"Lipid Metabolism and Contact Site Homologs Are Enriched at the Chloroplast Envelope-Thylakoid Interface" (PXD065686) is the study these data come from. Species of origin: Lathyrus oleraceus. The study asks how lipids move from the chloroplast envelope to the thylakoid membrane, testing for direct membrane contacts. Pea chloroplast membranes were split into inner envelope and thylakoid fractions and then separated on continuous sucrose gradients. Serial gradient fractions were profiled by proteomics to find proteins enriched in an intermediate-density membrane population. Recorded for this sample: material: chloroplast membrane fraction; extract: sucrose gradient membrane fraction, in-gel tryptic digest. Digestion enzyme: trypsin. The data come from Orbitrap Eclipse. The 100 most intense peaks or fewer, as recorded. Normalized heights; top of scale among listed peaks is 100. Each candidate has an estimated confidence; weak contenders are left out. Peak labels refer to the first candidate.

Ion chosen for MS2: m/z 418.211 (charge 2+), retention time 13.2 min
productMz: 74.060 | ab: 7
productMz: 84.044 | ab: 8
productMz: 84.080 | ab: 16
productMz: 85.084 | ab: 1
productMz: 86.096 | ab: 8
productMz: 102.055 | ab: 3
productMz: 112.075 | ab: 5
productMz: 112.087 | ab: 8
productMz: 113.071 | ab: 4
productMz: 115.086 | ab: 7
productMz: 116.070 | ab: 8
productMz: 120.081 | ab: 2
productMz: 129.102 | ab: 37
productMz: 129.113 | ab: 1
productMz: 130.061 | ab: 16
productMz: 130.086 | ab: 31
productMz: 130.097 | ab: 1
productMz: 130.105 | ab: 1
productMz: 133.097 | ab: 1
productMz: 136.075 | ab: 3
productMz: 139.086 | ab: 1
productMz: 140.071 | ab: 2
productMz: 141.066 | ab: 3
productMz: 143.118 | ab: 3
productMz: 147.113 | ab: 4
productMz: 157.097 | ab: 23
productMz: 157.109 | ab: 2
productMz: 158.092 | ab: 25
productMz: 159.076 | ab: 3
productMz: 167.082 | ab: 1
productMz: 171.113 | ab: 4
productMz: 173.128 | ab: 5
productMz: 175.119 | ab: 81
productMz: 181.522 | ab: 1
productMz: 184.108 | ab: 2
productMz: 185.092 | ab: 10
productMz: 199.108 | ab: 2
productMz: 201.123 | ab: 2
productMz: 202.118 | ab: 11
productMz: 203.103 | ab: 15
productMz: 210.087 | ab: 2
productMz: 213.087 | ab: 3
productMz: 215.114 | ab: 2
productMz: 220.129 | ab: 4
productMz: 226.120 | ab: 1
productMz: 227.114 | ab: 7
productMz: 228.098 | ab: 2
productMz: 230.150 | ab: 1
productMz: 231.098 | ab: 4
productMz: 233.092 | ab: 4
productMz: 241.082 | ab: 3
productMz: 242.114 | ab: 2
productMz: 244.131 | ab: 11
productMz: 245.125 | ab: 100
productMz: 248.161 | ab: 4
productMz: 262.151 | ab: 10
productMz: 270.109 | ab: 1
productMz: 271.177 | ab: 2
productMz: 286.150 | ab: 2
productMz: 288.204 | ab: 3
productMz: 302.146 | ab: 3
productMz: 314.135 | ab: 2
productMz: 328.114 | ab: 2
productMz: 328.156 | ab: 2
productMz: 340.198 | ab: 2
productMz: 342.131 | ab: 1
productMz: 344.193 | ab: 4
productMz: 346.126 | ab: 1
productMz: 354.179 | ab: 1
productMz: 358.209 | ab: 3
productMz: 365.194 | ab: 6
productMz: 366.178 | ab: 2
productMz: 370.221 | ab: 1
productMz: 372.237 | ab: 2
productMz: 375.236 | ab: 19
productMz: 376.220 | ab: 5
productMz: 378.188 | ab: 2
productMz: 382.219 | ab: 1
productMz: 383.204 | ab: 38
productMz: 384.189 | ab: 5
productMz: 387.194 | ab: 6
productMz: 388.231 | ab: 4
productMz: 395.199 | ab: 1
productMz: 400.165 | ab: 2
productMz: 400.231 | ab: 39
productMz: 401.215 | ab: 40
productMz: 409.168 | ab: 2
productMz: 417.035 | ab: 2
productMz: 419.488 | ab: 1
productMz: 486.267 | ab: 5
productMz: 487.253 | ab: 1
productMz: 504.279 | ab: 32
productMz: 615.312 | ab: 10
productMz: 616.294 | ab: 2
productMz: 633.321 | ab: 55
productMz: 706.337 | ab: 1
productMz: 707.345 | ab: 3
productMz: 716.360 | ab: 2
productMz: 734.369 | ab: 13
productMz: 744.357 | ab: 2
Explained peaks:
  74.060 a1
  84.044 imm E-H2O
  86.096 imm L/I
  102.055 imm E
  112.087 imm R-NH3
  129.113 imm R
  157.109 y1-H2O
  158.092 y1-NH3
  175.119 y1
  185.092 b2-H2O
  203.103 b2
  244.131 y4-NH3 2+
  271.177 y2-NH3
  288.204 y2
  314.135 b3-H2O
  328.114 int. EES-H2O
  346.126 int. EES
  358.209 y3-NH3
  375.236 y3
  486.267 y4-H2O
  487.253 y4-NH3
  504.279 y4
  615.312 y5-H2O
  616.294 y5-NH3
  633.321 y5
  716.360 y6-H2O
  734.369 y6
Best hit: TTEESLR
Estimated confidence: 99%
Modifications: none | Molecular formula: C33H58N10O15 | Monoisotopic mass: 834.4083 Da | Matched intensity: 38% | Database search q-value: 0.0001 | Protein match: RRM domain-containing protein (KIW84_013438, A0A9D5BK45) | Protein's organism: Pisum sativum | Neutral mass: 834.407 Da | Residues whose order the peaks leave open: none